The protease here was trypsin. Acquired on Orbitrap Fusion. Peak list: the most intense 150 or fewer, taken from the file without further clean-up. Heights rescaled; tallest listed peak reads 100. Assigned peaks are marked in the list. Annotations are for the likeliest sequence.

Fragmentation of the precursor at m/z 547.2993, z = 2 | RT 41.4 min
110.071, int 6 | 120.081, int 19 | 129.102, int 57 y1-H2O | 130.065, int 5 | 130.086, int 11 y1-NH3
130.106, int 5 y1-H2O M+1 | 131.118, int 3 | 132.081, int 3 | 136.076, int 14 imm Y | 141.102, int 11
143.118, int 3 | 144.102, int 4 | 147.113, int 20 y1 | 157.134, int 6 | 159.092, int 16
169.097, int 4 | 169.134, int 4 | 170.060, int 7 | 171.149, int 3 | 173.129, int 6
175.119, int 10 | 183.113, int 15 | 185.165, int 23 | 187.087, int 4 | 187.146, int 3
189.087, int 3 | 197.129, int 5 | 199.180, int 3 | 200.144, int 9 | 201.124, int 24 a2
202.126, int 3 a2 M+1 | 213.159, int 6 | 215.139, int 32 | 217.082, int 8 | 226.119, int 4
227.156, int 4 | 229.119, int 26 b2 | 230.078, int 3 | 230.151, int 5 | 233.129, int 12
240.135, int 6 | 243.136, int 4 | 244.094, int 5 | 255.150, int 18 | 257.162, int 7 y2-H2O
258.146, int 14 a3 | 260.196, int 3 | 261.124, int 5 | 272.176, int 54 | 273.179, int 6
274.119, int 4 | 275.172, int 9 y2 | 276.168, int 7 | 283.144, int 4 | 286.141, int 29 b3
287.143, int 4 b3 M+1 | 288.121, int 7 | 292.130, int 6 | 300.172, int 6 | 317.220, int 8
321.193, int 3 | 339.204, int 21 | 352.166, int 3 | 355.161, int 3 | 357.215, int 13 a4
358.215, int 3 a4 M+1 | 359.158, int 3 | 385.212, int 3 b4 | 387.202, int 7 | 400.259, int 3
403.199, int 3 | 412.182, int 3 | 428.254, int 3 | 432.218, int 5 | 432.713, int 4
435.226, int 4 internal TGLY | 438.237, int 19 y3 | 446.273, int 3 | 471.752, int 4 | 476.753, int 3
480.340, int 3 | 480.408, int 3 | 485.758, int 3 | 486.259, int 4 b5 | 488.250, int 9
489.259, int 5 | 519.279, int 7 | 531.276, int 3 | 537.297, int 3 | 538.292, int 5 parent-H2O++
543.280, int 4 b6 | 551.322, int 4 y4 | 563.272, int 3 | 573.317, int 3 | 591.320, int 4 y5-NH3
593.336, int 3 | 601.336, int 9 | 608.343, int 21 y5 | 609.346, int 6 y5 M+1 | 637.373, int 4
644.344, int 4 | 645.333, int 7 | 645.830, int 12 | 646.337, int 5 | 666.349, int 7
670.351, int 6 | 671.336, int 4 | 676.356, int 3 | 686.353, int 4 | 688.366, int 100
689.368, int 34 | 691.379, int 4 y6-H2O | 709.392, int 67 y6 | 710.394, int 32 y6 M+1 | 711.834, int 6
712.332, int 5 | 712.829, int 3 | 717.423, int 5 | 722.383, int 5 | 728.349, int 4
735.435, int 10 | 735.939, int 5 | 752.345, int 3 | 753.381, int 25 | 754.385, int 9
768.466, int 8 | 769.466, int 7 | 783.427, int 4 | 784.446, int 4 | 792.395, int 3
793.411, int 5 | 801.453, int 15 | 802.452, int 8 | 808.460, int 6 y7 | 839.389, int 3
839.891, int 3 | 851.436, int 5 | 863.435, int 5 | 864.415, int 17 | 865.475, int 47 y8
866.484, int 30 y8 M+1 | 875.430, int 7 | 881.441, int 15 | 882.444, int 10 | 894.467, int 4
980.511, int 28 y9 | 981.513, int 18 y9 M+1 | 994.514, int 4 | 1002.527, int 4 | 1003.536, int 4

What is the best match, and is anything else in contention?
LDGVTGLYQK (99%)

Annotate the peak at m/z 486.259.
It is b5 at m/z 486.259: the first 5 residues (LDGVT), charge 1+.

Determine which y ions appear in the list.
y1, y2, y3, y4, y5, y6, y7, y8 and y9.

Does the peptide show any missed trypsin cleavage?
Count: 0.